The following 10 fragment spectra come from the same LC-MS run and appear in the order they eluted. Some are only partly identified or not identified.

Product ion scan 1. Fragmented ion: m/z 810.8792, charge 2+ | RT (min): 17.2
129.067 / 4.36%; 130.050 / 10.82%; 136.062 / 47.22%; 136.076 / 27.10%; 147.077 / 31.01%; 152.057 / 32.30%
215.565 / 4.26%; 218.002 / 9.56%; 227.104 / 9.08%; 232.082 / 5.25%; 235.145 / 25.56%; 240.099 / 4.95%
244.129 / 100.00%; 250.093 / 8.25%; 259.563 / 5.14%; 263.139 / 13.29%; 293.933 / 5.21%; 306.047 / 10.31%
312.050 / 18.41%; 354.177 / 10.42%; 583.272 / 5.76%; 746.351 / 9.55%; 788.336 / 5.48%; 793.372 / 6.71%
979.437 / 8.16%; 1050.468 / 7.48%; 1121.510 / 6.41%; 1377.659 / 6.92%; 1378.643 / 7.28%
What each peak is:
147.077  y1+ +Q
244.129  y2+ +P
263.139  b2+ +VY
979.437  b9+
1050.468  b10+ +A
1121.510  b11+ +A
129.067  y1-H2O+
130.050  y1-NH3+
227.104  y2-NH3+
354.177  y3-H2O+
235.145  a2+
136.076  Y immonium
Best match: VYAGAEHNHAAQQPQ
Confidence: very likely, 90%
Elemental formula: C69H101N23O23
Theoretical neutral mass: 1619.7441 Da
From protein: Large ribosomal subunit protein uL13 (rplM, B4EXL9)
Specificity: one end was not made by the enzyme

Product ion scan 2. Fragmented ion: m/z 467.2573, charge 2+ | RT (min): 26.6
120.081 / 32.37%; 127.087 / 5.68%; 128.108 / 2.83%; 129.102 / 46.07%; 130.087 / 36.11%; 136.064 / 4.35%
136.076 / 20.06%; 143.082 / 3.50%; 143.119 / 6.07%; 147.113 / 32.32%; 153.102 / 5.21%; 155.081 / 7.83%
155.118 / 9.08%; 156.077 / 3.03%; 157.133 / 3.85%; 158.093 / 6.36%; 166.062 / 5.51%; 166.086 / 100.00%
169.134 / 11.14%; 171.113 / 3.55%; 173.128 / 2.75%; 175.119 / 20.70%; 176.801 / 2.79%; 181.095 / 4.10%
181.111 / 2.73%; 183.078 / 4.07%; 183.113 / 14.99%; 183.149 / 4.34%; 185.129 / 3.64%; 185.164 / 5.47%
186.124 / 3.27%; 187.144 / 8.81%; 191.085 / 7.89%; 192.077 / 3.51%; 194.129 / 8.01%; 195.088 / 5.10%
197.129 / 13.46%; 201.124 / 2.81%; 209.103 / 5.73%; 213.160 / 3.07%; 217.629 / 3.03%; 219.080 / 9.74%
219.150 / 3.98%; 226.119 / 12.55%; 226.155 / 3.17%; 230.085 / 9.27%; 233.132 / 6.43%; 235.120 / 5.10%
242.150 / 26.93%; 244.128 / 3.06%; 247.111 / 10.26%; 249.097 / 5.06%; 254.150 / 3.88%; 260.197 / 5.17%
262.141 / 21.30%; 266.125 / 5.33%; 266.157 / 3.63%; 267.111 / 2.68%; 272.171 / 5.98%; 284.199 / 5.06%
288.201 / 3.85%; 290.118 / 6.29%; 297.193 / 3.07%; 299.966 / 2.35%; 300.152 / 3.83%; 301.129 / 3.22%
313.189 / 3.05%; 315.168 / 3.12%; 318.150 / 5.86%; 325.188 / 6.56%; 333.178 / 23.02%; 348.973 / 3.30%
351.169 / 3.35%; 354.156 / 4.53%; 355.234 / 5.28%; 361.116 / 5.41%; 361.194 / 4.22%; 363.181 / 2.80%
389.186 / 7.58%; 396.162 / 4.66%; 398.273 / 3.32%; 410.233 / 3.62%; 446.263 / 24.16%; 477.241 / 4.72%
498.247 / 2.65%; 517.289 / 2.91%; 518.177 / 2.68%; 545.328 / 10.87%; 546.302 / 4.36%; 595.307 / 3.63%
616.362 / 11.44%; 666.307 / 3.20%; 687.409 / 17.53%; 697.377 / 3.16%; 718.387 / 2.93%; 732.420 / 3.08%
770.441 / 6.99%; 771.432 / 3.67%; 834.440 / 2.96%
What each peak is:
147.113  y1+ +K
262.141  y2+ +D
333.178  y3+ +A
446.263  y4+ +L
545.328  y5+ +V
616.362  y6+ +A
687.409  y7+ +A
834.440  y8+ +M[Oxidation]
247.111  b2+ +VM[Oxidation]
318.150  b3+ +A
389.186  b4+ +A
129.102  y1-H2O+
130.087  y1-NH3+
244.128  y2-H2O+
315.168  y3-H2O+
770.441  y8-CH4SO+
183.113  b2-CH4SO+
254.150  b3-CH4SO+
325.188  b4-CH4SO+
361.194  a4+
242.150  internal AAV
284.199  internal AVL
290.118  internal M[Oxidation]AA
355.234  internal AAVL
Best match: VM[Oxidation]AAVLADK
Confidence: near certain, 99%
Elemental formula: C40H72N10O13S
Theoretical neutral mass: 932.5001 Da
From protein: Elongation factor Ts (tsf, B4F2D2)
Specificity: one end was not made by the enzyme

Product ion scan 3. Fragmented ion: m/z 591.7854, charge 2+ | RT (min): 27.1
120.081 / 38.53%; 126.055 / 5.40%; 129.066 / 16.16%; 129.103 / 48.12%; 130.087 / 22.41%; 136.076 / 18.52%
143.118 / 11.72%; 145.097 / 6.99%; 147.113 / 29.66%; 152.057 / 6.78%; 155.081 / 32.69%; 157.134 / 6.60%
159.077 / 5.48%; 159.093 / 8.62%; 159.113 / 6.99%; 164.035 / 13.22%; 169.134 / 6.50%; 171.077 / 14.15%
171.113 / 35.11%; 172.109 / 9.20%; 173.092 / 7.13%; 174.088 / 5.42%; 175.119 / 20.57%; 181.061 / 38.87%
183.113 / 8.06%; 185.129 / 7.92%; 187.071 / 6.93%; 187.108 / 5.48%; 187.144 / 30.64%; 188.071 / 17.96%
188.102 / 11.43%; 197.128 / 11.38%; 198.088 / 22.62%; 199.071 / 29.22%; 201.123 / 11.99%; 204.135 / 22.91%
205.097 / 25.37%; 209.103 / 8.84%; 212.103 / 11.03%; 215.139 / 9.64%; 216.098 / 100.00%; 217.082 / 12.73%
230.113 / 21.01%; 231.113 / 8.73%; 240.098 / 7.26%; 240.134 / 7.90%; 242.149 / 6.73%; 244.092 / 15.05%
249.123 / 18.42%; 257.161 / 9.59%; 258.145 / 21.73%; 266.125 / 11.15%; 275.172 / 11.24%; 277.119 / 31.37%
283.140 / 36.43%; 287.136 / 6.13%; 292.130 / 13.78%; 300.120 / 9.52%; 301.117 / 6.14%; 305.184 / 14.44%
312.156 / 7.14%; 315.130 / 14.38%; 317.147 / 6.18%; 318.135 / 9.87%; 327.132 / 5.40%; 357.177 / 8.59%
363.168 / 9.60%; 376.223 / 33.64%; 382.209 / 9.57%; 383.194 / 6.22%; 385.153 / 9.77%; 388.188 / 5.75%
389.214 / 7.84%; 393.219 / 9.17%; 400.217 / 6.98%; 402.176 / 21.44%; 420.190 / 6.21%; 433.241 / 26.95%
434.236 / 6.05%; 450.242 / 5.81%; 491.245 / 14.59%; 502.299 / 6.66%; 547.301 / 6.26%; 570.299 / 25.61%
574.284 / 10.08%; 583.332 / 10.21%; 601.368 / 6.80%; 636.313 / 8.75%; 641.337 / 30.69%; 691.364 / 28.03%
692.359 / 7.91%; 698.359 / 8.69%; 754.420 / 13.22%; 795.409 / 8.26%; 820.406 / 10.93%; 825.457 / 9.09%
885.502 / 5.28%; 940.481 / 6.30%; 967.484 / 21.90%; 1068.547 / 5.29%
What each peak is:
147.113  y1+ +K
275.172  y2+ +Q
376.223  y3+ +T
491.245  y4+ +D
691.364  y6+ +VT
820.406  y7+ +E
967.484  y8+ +F
216.098  b2+ +SQ
363.168  b3+ +F
129.103  y1-H2O+
130.087  y1-NH3+
257.161  y2-H2O+
258.145  y2-NH3+
574.284  y5-H2O+
198.088  b2-H2O+
199.071  b2-NH3+
188.102  a2+
120.081  F immonium
Best match: SQFEVTDTQK
Confidence: near certain, 99%
Elemental formula: C50H79N13O20
Theoretical neutral mass: 1181.5564 Da
From protein: Alanine--tRNA ligase (alaS, B4EUV7)
Specificity: one end was not made by the enzyme

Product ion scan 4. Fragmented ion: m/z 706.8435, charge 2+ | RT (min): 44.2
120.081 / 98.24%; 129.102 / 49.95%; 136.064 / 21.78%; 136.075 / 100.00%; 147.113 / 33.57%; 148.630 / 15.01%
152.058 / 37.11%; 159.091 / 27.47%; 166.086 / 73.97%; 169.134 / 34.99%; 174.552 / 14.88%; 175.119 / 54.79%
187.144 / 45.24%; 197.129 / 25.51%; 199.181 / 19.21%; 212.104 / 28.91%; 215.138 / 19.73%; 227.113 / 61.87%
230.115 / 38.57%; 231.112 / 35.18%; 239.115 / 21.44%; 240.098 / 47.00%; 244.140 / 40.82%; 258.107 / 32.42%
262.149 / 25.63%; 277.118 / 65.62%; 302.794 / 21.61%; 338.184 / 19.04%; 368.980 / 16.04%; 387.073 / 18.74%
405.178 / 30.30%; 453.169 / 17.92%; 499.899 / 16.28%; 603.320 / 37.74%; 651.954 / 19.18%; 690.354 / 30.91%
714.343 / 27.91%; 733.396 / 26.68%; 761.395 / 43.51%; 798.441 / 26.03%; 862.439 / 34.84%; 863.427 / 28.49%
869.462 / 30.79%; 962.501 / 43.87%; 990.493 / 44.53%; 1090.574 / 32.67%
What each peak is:
166.086  y1+ +F
244.140  b2+ +SR
603.320  b5+ +PVY
690.354  b6+ +S
761.395  b7+ +A
862.439  b8+ +T
990.493  b9+ +Q
277.118  y2-H2O+
405.178  y3-H2O+
227.113  b2-NH3+
733.396  a7+
962.501  a9+
169.134  internal PV-CO
197.129  internal PV
212.104  internal TQ-H2O
230.115  internal TQ
240.098  internal QE-H2O
258.107  internal QE
120.081  F immonium
136.075  Y immonium
Best match: SRPVYSATQQEF
Confidence: near certain, 99%
Elemental formula: C62H93N17O21
Theoretical neutral mass: 1411.6732 Da
Specificity: one end was not made by the enzyme

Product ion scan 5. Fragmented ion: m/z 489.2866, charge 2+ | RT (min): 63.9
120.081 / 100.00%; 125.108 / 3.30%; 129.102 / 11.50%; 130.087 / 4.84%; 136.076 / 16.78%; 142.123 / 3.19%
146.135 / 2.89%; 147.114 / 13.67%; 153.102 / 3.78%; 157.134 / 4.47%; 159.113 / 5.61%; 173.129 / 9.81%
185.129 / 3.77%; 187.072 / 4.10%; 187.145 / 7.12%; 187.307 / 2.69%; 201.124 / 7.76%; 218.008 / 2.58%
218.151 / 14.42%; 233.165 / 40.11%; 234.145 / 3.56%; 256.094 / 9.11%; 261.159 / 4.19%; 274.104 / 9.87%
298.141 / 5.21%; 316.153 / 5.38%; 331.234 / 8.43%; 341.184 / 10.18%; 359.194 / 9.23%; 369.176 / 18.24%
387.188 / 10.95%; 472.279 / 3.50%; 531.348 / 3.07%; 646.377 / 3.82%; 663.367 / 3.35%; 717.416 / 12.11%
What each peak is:
147.114  y1+ +K
218.151  y2+ +A
331.234  y3+ +I
531.348  y5+ +SI
646.377  y6+ +D
717.416  y7+ +A
261.159  b2+ +FI
129.102  y1-H2O+
130.087  y1-NH3+
201.124  y2-NH3+
233.165  a2+
157.134  internal IA-CO
185.129  internal IA
187.072  internal AD
256.094  internal ADS-H2O
274.104  internal ADS
298.141  internal DSI-H2O
316.153  internal DSI
387.188  internal IADS
120.081  F immonium
Best match: FIADSIIAK
Confidence: near certain, 99%
Elemental formula: C46H76N10O13
Theoretical neutral mass: 976.5593 Da
From protein: UDP-glucose 6-dehydrogenase (ugd, B4F145)
Specificity: one end was not made by the enzyme

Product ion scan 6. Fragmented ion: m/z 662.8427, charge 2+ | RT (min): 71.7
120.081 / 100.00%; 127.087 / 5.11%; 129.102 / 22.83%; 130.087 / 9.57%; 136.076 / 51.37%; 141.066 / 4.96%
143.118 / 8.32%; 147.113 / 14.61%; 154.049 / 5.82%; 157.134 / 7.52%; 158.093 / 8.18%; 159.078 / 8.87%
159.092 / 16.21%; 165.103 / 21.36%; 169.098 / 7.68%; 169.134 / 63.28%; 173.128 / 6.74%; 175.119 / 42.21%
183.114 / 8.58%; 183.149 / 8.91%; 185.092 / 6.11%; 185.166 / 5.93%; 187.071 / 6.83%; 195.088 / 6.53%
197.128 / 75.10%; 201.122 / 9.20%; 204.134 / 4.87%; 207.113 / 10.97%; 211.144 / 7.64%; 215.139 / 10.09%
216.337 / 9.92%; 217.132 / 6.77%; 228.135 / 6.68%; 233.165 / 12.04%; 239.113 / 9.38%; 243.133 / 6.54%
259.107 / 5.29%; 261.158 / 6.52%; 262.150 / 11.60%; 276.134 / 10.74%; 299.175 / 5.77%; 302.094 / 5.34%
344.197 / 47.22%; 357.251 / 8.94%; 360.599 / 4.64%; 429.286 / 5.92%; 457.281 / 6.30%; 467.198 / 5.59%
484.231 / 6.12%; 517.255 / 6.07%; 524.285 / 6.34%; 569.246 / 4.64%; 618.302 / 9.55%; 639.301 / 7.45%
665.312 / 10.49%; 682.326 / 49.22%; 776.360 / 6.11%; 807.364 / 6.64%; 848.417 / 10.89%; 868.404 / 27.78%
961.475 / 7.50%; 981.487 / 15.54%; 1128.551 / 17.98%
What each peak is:
175.119  y1+ +R
484.231  y4+ +HGD
682.326  y6+ +PT
868.404  y7+ +W
981.487  y8+ +I
1128.551  y9+ +F
197.128  b2+ +PV
344.197  b3+ +F
457.281  b4+ +I
158.093  y1-NH3+
467.198  y4-NH3+
169.134  a2+
429.286  a4+
195.088  internal HG
233.165  internal FI-CO
239.113  internal TH
261.158  internal FI
120.081  F immonium
159.092  W immonium
Best match: PVFIWPTHGDR
Confidence: near certain, 99%
Elemental formula: C63H89N17O15
Theoretical neutral mass: 1323.6724 Da
From protein: Penicillin-binding protein (ampH, B4F2N4)

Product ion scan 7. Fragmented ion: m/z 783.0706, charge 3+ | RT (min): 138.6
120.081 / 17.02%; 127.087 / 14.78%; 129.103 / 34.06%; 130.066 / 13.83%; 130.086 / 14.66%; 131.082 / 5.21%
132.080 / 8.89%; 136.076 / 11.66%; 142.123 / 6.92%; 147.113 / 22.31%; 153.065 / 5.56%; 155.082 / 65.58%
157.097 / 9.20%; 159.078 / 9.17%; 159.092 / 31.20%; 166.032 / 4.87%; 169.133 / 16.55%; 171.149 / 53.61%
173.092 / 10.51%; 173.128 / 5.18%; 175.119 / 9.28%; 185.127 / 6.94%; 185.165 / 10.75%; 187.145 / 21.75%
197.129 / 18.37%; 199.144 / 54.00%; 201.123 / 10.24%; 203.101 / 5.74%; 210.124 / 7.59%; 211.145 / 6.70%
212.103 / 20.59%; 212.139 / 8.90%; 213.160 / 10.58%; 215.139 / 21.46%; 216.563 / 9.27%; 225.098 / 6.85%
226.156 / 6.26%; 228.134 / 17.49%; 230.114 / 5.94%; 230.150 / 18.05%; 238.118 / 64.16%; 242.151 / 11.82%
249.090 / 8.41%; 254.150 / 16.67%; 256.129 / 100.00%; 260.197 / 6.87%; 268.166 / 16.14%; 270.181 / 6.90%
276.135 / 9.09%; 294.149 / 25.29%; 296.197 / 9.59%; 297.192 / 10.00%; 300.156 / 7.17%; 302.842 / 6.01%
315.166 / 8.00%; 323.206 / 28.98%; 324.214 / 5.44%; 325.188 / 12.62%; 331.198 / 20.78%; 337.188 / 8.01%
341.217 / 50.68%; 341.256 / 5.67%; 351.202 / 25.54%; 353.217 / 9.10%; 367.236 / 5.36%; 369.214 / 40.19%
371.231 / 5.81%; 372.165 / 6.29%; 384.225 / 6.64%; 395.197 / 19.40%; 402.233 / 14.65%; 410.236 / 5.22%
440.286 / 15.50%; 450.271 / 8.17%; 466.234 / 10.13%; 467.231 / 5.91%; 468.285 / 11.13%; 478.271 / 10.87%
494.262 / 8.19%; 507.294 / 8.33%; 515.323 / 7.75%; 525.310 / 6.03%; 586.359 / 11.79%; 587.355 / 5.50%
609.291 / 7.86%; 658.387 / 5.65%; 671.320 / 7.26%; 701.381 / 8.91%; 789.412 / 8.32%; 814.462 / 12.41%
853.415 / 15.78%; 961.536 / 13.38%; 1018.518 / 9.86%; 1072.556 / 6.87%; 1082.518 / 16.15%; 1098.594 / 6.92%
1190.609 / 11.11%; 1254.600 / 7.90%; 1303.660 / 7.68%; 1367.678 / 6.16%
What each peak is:
147.113  y1+ +K
294.149  y2+ +M[Oxidation]
395.197  y3+ +T
466.234  y4+ +A
155.082  b2+ +PG
256.129  b3+ +T
369.214  b4+ +I
468.285  b5+ +V
525.310  b6+ +G
129.103  y1-H2O+
130.086  y1-NH3+
230.150  y2-CH4SO+
331.198  y3-CH4SO+
402.233  y4-CH4SO+
515.323  y5-CH4SO+
586.359  y6-CH4SO+
701.381  y7-CH4SO+
961.536  y9-CH4SO+
1098.594  y10-CH4SO+
853.415  y17-H2O++
238.118  b3-H2O+
351.202  b4-H2O+
450.271  b5-H2O+
507.294  b6-H2O+
1018.518  b22-H2O++
127.087  a2+
228.134  a3+
341.217  a4+
440.286  a5+
270.181  internal IVG
300.156  internal IDA
315.166  internal GVGT
371.231  internal GTIV
372.165  internal SHF
120.081  F immonium
Best match: PGTIVGVGTGSTASHFIDALATM[Oxidation]K
Confidence: very likely, 90%
Elemental formula: C102H167N27O34S
Theoretical neutral mass: 2346.1889 Da
From protein: Ribose-5-phosphate isomerase A (rpiA, B4F0Q0)

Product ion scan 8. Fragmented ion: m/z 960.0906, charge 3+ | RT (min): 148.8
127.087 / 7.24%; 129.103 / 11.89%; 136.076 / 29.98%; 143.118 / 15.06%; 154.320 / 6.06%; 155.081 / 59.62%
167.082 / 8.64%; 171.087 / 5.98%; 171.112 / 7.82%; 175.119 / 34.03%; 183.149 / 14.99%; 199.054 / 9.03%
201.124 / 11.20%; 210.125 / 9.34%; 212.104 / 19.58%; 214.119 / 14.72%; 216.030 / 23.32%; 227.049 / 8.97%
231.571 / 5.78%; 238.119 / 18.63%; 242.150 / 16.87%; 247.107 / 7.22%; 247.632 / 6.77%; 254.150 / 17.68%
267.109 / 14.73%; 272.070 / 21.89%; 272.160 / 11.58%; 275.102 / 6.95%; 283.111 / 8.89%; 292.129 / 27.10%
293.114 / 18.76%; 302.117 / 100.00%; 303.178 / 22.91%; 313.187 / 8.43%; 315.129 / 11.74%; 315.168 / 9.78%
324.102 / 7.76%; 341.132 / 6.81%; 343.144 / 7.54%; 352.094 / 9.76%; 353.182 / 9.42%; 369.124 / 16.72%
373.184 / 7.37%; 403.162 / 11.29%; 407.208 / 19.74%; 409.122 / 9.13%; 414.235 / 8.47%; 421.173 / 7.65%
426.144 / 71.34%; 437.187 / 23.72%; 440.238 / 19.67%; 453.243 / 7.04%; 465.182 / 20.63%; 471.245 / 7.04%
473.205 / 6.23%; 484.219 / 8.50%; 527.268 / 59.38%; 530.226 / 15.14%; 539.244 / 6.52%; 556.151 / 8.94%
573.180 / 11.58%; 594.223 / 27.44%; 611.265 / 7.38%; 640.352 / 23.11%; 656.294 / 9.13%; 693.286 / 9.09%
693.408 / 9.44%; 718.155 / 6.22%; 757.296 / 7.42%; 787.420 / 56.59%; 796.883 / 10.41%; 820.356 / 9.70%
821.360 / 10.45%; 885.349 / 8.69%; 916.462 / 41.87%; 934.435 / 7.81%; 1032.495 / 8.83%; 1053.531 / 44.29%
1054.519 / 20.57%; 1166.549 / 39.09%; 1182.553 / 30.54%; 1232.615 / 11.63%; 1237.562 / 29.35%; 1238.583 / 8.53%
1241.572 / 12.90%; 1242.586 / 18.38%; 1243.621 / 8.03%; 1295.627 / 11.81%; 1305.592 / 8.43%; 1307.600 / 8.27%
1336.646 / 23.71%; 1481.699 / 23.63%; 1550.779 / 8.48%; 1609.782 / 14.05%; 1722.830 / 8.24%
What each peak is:
175.119  y1+ +R
303.178  y3+ +GA
440.238  y4+ +H
527.268  y5+ +S
640.352  y6+ +I
787.420  y7+ +F
916.462  y8+ +E
1053.531  y9+ +H
1182.553  y10+ +E
1295.627  y11+ +I
1481.699  y13+ +GE
1609.782  y14+ +Q
1722.830  y15+ +L
272.070  b2+ +C[Carbamidomethyl]Q[Ammonia-loss]
369.124  b3+ +P
426.144  b4+ +G
573.180  b5+ +M[Oxidation]
796.883  y14-NH3++
352.094  b3-NH3+
409.122  b4-NH3+
556.151  b5-NH3+
341.132  a3+
302.117  internal PGM[Oxidation]
315.129  internal QGE
403.162  internal EYQ-H2O
421.173  internal EYQ
465.182  internal PGM[Oxidation]Y
594.223  internal PGM[Oxidation]YE
136.076  Y immonium
Best match: C[Carbamidomethyl]Q[Ammonia-loss]PGM[Oxidation]YEYQLQGEIEHEFISHGAR
Confidence: likely, 75%
Competing matches: anything else (long shot, 25%)

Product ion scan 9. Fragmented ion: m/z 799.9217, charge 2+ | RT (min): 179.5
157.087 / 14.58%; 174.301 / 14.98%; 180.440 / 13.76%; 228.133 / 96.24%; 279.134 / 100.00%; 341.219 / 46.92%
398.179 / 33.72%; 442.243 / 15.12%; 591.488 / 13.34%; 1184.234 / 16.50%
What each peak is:
279.134  y2+ +PY
228.133  b2+ +IN
341.219  b3+ +L
Best match: INLIPWNPFPGAPY
Confidence: toss-up, 60%
Competing matches: anything else (toss-up, 40%)

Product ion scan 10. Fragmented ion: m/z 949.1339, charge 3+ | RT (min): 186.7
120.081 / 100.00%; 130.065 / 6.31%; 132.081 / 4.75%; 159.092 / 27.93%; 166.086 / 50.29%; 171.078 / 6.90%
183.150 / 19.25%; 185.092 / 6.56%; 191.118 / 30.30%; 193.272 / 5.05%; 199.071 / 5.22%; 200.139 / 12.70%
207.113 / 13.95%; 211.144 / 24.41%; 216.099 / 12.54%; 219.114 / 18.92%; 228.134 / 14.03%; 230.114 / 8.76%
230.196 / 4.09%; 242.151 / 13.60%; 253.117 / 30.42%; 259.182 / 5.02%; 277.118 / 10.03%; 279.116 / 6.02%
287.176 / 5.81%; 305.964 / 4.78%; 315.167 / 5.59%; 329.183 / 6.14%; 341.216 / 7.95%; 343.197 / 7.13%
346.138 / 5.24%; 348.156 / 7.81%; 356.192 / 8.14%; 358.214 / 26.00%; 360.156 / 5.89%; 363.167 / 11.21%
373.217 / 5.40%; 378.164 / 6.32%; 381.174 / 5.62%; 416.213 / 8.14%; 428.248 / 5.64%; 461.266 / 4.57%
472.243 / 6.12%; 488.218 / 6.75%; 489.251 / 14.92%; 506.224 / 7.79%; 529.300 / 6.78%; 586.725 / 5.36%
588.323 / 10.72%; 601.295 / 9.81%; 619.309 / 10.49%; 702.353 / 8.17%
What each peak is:
166.086  y1+ +F
253.117  y2+ +S
381.174  y3+ +Q
219.114  b2+ +AF
348.156  b3+ +E
506.224  b5+ +TG
619.309  b6+ +L
363.167  y3-H2O+
488.218  b5-H2O+
601.295  b6-H2O+
191.118  a2+
183.150  internal LP-CO
200.139  internal LN-CO
211.144  internal LP
216.099  internal NT
228.134  internal LN
230.114  internal QT
242.151  internal LQ
277.118  internal FE
279.116  internal FM
315.167  internal SLN
329.183  internal LQS
341.216  internal LNL
356.192  internal NLQ
358.214  internal PIF
360.156  internal FET-H2O
378.164  internal FET
416.213  internal TSLN
428.248  internal SLNL
489.251  internal PIFM
588.323  internal PIFMV
120.081  F immonium
159.092  W immonium
Best match: AFETGLPIFMVNSNTWQTSLNLQSF
Confidence: very likely, 90%
Elemental formula: C130H193N31O39S
Theoretical neutral mass: 2844.3793 Da
From protein: Phosphate acetyltransferase (pta, B4EZE0)
Specificity: one end was not made by the enzyme

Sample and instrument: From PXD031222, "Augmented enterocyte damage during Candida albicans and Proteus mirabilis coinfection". The study's record names Candida albicans and Proteus mirabilis HI4320. The sample: strain: HI4320; medium: KBM cell culture medium; treatment: none (unconditioned medium); time: 5 h. Proteolytic enzyme: trypsin. The instrument in this experiment was Q Exactive HF.